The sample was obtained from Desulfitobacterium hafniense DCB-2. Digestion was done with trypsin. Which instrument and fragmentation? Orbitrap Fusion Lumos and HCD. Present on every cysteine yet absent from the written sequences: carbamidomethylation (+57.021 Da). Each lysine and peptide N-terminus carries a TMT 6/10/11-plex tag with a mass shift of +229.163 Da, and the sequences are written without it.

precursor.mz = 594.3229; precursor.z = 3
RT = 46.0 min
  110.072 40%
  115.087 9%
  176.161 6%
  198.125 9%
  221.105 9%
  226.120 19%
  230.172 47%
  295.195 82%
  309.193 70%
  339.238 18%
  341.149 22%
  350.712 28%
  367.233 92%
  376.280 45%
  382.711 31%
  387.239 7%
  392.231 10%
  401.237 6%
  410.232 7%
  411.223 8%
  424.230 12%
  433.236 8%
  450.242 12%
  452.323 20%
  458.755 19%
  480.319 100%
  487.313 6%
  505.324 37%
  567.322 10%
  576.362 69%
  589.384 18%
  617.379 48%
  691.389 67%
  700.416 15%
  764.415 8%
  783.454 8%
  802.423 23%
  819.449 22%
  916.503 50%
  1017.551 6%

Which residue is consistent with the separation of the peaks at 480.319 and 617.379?
Observed difference: 137.060. Matching residue: histidine (H). Residue mass: 137.059.

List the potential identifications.
HIHM[+15.9949]TPQDAEK
Assignment confidence: 0.99
Competing matches: none close

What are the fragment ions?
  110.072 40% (immonium H)
  115.087 9% (?)
  176.161 6% (?)
  198.125 9% (internal PQ-CO)
  221.105 9% (?)
  226.120 19% (internal PQ)
  230.172 47% (whole tag)
  295.195 82% (?)
  309.193 70% (b3^2)
  339.238 18% (a1)
  341.149 22% (internal PQD)
  350.712 28% (?)
  367.233 92% (b1)
  376.280 45% (y1)
  382.711 31% (b4^2)
  387.239 7% (?)
  392.231 10% (?)
  401.237 6% (?)
  410.232 7% (y5^2)
  411.223 8% (?)
  424.230 12% (b5-H2O^2)
  433.236 8% (b5^2)
  450.242 12% (y6-NH3^2)
  452.323 20% (a2)
  458.755 19% (y6^2)
  480.319 100% (b2)
  487.313 6% (y2-H2O)
  505.324 37% (y2)
  567.322 10% (?)
  576.362 69% (y3)
  589.384 18% (a3)
  617.379 48% (b3)
  691.389 67% (y4)
  700.416 15% (b4-CH4SO)
  764.415 8% (b4)
  783.454 8% (?)
  802.423 23% (y5-NH3)
  819.449 22% (y5)
  916.503 50% (y6)
  1017.551 6% (y7)